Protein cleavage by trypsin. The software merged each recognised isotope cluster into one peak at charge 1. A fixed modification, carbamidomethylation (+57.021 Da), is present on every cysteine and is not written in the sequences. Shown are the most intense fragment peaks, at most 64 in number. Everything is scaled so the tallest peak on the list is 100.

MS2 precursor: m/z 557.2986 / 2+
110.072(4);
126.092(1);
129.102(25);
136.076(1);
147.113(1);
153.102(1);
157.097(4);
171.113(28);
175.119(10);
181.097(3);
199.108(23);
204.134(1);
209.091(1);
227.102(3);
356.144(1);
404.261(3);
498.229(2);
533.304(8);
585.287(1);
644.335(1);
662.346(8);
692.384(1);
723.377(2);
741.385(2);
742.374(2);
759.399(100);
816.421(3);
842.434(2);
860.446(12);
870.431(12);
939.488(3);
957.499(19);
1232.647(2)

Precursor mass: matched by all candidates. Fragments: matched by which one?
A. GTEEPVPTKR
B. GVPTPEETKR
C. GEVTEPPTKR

It's B: GVPTPEETKR. Matching b and y ions: 3 for A, 8 for B and 3 for C.

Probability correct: 0.99
Ion assignments: 129.102 = a2; 157.097 = b2; 171.113 = int. PT-CO; 175.119 = y1; 181.097 = int. PT-H2O; 199.108 = int. PT; 209.091 = int. PE-H2O; 227.102 = int. PE; 356.144 = int. PEE; 404.261 = y3; 533.304 = y4; 585.287 = int. PEETK; 644.335 = y5-H2O; 662.346 = y5; 741.385 = y6-H2O; 742.374 = y6-NH3; 759.399 = y6; 842.434 = y7-H2O; 860.446 = y7; 957.499 = y8